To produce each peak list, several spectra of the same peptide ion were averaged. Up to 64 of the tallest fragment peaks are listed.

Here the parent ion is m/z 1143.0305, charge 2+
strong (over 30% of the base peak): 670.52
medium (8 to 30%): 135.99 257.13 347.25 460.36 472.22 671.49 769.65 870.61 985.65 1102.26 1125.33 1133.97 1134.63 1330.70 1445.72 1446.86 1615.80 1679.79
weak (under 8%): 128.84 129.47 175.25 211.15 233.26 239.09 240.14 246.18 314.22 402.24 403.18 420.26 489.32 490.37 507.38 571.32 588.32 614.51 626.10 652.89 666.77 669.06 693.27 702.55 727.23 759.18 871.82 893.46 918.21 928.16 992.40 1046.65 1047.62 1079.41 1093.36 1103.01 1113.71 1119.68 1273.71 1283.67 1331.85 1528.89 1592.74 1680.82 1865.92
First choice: QQYSVSM[Oxidation]N[Deamidated]GC[Carbamidomethyl]QDTVPLITAR 0.99
Mods: oxidation on M7, deamidation on N8 and carbamidomethylation on C10; Elemental formula: C94H153N27O35S2; Share of listed intensity explained: 71%; Bond coverage: 17 of 19
Fragment annotation:
- 175.25: y1
- 246.18: y2
- 347.25: y3
- 460.36: y4
- 670.52: y6
- 769.65: y7
- 870.61: y8
- 985.65: y9
- 1113.71: y10
- 1273.71: y11
- 1330.70: y12
- 1445.72: y13
- 1592.74: y14
- 1679.79: y15
- 1865.92: y17
- 257.13: b2
- 420.26: b3
- 507.38: b4
- 693.27: b6
- 1615.80: b14
- 239.09: b2-H2O
- 240.14: b2-NH3
- 402.24: b3-H2O
- 403.18: b3-NH3
- 489.32: b4-H2O
- 588.32: b5-H2O
- 1283.67: b11-NH3
- 1133.97: p-H2O++
- 135.99: immonium Y
- 671.49: y6 isotope
- 1331.85: y12 isotope
- 1446.86: y13 isotope
- 1680.82: y15 isotope

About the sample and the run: Origin (species): Zea mays. Fragmentation was carried out by HCD. MS2 resolution: low (0.5 m/z tolerance).